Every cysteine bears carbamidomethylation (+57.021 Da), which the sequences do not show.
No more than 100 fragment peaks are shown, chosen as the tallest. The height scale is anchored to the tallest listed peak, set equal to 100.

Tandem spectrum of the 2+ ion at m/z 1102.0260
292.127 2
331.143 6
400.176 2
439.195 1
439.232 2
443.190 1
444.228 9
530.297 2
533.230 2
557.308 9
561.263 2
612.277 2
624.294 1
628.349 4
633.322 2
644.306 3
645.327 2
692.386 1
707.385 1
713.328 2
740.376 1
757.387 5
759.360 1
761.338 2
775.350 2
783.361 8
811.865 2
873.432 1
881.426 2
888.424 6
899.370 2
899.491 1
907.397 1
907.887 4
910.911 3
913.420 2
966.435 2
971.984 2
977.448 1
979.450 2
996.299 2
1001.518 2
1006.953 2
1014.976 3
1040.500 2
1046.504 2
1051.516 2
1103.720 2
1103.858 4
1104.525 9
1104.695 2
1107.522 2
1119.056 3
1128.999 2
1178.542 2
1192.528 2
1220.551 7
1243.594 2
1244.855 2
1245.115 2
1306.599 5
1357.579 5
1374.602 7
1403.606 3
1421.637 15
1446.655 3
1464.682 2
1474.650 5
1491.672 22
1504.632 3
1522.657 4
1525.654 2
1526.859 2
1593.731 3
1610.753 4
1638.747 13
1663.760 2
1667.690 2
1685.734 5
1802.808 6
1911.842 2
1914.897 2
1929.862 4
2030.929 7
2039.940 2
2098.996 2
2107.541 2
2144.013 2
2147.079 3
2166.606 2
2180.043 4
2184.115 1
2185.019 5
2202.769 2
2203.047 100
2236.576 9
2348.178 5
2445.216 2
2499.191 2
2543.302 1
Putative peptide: GCLLIAEMSSTGSLATGDYTR (0.90)
PTMs: only the fixed ones; Molecular formula: C91H151N25O34S2; Theoretical neutral mass: 2202.0297 Da; Mass error: +3.5 ppm; Explained intensity: 38%; Cleavages seen: 10 of 20; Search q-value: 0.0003; Source protein: Uridine 5'-monophosphate synthase (UMPS, P11172); Protein positions: 364-384; Stretches of unproven order: G1-L3, S9-T11, S13-L14, A15-D18, Y19-R21
Explained peaks: {"precursor": 2203.047, "b4": 444.228, "b5": 557.308, "y7": 783.361, "b12": 1220.551, "b8": 888.424, "b3": 331.143, "b7": 757.387, "b6": 628.349, "y14": 1446.655, "y10": 1040.500, "y3": 439.232, "y9-NH3": 966.435}

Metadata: The specimen is from Homo sapiens. Sample details: strain: Caco-2; material: cells. Enzyme used for proteolysis: trypsin. Spectra from Q Exactive. Fragment m/z values are singly charged equivalents where a charge could be assigned, and as recorded otherwise.